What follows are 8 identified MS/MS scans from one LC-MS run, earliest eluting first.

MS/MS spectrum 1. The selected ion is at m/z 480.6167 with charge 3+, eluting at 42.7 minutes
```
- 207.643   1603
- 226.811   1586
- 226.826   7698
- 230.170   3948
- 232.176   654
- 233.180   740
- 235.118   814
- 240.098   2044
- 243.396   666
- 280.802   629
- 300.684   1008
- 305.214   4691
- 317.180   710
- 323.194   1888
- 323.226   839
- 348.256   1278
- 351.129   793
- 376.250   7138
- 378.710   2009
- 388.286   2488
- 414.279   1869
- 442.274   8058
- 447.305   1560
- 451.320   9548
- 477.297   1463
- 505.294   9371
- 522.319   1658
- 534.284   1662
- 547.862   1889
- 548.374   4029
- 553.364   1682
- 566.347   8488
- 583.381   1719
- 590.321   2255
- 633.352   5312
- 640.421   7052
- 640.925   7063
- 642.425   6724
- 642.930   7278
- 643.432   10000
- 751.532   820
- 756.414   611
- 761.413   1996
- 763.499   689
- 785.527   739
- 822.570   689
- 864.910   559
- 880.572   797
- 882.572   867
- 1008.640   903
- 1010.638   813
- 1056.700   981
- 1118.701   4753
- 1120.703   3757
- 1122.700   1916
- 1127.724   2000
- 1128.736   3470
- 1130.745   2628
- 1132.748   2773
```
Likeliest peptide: (+304.21)-AEQQLDK(+304.21)
Confidence: 99%
Molecular formula: C50[13C]14H108N12[15N]4O20; Theoretical neutral mass: 1438.8277 Da
Peak annotations: 451.320: y1 | 505.294: b2 | 566.347: y2 | 376.250: b1 | 633.352: b3 | 305.214: cleaved tag | 761.413: b4 | 477.297: a2 | 348.256: a1

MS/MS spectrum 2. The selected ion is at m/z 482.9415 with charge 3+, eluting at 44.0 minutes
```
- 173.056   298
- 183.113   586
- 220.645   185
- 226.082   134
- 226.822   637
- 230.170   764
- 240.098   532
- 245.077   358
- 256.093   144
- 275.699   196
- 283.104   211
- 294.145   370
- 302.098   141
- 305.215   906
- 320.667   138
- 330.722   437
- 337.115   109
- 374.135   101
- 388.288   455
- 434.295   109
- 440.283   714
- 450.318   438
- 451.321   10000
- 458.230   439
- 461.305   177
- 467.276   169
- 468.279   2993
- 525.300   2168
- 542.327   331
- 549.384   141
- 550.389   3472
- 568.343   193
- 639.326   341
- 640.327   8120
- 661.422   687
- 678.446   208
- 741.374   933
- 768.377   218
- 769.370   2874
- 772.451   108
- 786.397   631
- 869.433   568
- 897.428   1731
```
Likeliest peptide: (+304.21)-YGDEQVK(+304.21)
Confidence: 99%
Molecular formula: C52[13C]14H105N11[15N]4O20; Theoretical neutral mass: 1445.8011 Da
Peak annotations: 451.321: y1 | 640.327: b3 | 550.389: y2 | 468.279: b1 | 769.370: b4 | 525.300: b2 | 897.428: b5 | 741.374: a4 | 305.215: cleaved tag | 440.283: a1 | 661.422: y3-NH3 | 869.433: a5 | 245.077: internal DE | 173.056: internal GD | 678.446: y3 | 275.699: y2++ | 302.098: internal GDE | 434.295: y1-NH3

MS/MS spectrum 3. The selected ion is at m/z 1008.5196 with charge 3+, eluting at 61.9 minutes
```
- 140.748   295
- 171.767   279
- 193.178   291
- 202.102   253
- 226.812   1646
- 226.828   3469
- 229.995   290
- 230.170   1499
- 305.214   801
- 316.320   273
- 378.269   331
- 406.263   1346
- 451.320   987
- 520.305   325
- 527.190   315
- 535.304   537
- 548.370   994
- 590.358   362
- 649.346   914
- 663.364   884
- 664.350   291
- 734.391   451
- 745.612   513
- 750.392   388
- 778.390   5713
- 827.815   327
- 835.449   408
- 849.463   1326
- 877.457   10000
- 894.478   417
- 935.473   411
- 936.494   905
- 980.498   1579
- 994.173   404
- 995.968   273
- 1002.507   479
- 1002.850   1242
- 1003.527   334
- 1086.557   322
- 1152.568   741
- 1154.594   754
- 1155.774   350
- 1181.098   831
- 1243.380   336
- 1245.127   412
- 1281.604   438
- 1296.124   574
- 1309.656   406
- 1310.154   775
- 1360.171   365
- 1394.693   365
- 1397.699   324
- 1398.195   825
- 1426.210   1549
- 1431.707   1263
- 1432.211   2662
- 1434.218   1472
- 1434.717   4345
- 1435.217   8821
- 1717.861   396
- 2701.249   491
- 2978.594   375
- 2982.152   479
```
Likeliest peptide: (+304.21)-TEQATTTDELAFTRPYGEQEK(+304.21)
Confidence: 99%
Molecular formula: C119[13C]14H209N29[15N]4O46; Theoretical neutral mass: 3022.5381 Da
Peak annotations: 877.457: y5-NH3 | 406.263: b1 | 1002.850: precursor-NH3+++ | 451.320: y1 | 936.494: b6 | 663.364: b3 | 1181.098: y18++ | 305.214: cleaved tag | 1310.154: y20++ isotope | 1154.594: y7 | 1152.568: b8 | 535.304: b2 | 1002.507: precursor-H2O+++ | 734.391: b4 | 1281.604: b9 | 894.478: y5 | 1245.127: y19++ | 935.473: b14++ | 835.449: b5 | 1309.656: y20++ | 1394.693: b10 | 378.269: a1 | 1086.557: y16-NH3++

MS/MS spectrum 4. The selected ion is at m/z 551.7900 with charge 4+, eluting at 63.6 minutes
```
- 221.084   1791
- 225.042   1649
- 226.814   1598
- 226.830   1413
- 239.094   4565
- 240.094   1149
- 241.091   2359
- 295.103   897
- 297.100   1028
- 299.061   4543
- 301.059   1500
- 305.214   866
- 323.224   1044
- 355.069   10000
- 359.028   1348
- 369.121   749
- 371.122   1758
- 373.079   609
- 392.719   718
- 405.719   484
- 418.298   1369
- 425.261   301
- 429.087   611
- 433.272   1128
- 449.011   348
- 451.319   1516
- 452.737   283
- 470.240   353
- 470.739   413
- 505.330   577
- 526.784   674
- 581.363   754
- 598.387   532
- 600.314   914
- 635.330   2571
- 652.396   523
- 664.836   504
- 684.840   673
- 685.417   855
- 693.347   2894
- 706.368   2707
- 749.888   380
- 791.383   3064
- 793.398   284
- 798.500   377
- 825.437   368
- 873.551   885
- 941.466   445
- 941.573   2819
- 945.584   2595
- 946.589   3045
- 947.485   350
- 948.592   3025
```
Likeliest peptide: (+304.21)-QSDALGEFIENDHLRR
Confidence: 99%
Molecular formula: C88[13C]7H151N27[15N]2O31; Theoretical neutral mass: 2203.1306 Da
Peak annotations: 693.347: y11++ | 706.368: b4 | 635.330: b3 | 433.272: b1 | 600.314: y9++ | 305.214: cleaved tag | 581.363: y4 | 526.784: y8++ | 684.840: y11-NH3++ | 664.836: y10++ | 405.719: y6++ | 470.739: y7++ isotope | 749.888: y12++ | 470.240: y7++ | 793.398: y6-NH3

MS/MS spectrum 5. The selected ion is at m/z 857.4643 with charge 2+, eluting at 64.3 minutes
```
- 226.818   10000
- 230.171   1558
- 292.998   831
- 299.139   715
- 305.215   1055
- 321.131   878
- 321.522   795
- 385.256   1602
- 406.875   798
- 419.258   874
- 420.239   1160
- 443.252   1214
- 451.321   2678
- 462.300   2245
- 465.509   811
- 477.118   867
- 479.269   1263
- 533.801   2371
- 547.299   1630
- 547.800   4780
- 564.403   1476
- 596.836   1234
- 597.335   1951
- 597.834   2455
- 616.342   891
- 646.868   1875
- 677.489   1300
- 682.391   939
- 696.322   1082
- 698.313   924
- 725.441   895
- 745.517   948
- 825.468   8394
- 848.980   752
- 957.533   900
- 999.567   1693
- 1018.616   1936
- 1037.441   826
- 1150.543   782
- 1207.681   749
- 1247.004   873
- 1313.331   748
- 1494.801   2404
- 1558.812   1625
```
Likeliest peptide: (+304.21)-DM(+15.99)EPEDLLK(+304.21)
Confidence: 90%
Molecular formula: C62[13C]14H126N12[15N]4O25S; Theoretical neutral mass: 1712.9152 Da
Peak annotations: 825.468: precursor-CH4SO++ | 451.321: y1 | 1018.616: y6 | 564.403: y2 | 677.489: y3 | 420.239: b1 | 696.322: b3 | 305.215: cleaved tag | 1037.441: b6 | 1150.543: b7

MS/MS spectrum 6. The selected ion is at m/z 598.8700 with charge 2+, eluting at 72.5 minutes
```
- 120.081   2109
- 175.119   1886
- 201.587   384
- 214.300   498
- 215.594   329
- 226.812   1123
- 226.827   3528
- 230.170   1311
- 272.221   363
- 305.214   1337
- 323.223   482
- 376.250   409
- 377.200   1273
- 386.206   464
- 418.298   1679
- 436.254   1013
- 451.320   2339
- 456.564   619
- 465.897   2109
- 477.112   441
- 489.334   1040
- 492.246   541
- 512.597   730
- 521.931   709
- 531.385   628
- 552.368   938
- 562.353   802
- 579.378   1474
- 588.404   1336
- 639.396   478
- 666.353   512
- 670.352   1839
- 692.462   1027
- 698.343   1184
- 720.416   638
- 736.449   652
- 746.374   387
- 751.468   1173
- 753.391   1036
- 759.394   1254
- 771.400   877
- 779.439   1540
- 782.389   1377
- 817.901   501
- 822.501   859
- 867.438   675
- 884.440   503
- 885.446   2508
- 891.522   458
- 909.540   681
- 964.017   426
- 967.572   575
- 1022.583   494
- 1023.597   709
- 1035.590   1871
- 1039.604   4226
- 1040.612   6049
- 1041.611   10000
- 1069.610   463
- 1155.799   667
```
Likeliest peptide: (+304.21)-LLGYASLR
Confidence: 90%
Molecular formula: C49[13C]7H94N12[15N]2O14; Theoretical neutral mass: 1195.7249 Da
Peak annotations: 175.119: y1 | 418.298: b1 | 779.439: y7 | 305.214: cleaved tag | 588.404: b3 | 751.468: b4 | 822.501: b5 | 909.540: b6 | 531.385: b2 | 666.353: y6 | 891.522: b6-H2O

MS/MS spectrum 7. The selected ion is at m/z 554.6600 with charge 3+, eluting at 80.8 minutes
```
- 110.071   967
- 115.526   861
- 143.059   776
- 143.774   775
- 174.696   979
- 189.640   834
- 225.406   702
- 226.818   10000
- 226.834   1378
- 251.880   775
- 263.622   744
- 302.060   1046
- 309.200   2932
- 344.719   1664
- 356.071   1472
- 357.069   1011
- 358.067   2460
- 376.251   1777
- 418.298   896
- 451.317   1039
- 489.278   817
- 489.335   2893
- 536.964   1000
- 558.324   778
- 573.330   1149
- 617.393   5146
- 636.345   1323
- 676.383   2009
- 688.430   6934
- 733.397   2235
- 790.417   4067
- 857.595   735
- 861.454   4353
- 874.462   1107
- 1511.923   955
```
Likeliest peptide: (+304.21)-ALQAIAGPFSQVR
Confidence: 99%
Molecular formula: C69[13C]7H125N19[15N]2O20; Theoretical neutral mass: 1660.9585 Da
Peak annotations: 688.430: b4 | 617.393: b3 | 861.454: y8 | 790.417: y7 | 489.335: b2 | 733.397: y6 | 376.251: b1 | 636.345: y5 | 489.278: y4

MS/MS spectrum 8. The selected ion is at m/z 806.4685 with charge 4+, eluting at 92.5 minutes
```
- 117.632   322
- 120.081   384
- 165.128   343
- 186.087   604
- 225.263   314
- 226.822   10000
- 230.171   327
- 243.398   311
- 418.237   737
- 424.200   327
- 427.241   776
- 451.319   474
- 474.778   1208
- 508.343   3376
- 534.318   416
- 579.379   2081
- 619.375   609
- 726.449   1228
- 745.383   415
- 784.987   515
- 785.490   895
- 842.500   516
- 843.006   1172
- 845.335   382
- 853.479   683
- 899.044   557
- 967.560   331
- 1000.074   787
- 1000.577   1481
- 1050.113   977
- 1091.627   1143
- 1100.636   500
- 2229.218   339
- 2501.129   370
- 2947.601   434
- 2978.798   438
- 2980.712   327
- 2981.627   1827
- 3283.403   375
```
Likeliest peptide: (+304.21)-AQTFTLVAK(+304.21)DLSDVTLGQFAGK(+304.21)
Confidence: 90%
Molecular formula: C128[13C]21H243N29[15N]6O42; Theoretical neutral mass: 3221.8481 Da
Peak annotations: 508.343: y2 | 579.379: y3 | 1000.577: b13++ isotope | 726.449: y4 | 1091.627: b15-NH3++ | 785.490: b9++ isotope | 1000.074: b13++ | 853.479: b5 | 619.375: internal AK(+304.21)D | 899.044: b11++ | 842.500: b10++ | 784.987: b9++ | 451.319: y1 | 120.081: immonium F

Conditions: The proteins were cleaved with trypsin. These spectra were measured on Orbitrap Fusion Lumos.